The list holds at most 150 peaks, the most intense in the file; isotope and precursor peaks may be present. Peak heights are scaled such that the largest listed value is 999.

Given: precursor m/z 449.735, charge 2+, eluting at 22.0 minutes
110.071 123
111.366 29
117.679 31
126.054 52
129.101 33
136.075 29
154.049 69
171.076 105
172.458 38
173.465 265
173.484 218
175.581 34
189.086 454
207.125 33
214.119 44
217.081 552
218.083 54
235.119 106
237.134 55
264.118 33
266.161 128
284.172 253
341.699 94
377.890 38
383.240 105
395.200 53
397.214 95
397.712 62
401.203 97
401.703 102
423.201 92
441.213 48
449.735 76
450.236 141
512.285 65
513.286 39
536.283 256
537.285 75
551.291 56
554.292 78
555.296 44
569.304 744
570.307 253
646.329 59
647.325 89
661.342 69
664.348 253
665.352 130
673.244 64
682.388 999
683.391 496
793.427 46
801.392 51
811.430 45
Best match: SELGEVHK
P(correct): 99%
Calculated mass: 897.4556 Da
Intensity explained: 64%
Bond coverage: 6 of 7
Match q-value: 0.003
Protein match: Pre-mRNA-processing protein 45 (prp45, B6K4X3)
Position in protein: 505-512
Species: Schizosaccharomyces japonicus
Measured neutral mass: 897.455 Da
Termini: one end was not made by the enzyme
What each peak is: 284.172 [y2], 383.240 [y3], 512.285 [y4], 569.304 [y5], 682.388 [y6], 341.699 [y6^2], 811.430 [y7], 217.081 [b2], 129.101 [y1-H2O], 266.161 [y2-H2O], 551.291 [y5-H2O], 793.427 [y7-H2O], 397.214 [y7-H2O^2], 189.086 [a2], 449.735 [parent^2], 237.134 [internal VH], 423.201 [internal GEVH], 110.071 [immonium H], 218.083 [b2 M+1], 397.712 [y7-H2O^2 M+1], 513.286 [y4 M+1], 570.307 [y5 M+1], 683.391 [y6 M+1]

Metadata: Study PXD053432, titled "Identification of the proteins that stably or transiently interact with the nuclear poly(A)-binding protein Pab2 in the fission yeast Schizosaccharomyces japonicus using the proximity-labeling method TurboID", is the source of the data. The sample was taken from Schizosaccharomyces japonicus. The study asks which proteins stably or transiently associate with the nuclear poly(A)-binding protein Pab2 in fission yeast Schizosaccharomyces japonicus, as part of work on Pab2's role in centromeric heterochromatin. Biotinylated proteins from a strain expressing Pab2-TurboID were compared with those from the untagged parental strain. Recorded for this sample: material: vegetative cells; genotype: Pab2-TurboID fusion; treatment: bait: Pab2-TurboID proximity labeling; extract: streptavidin enrichment of biotinylated proteins. Enzymatic digestion was performed using trypsin. Spectra from Orbitrap Fusion, fragmentation method HCD.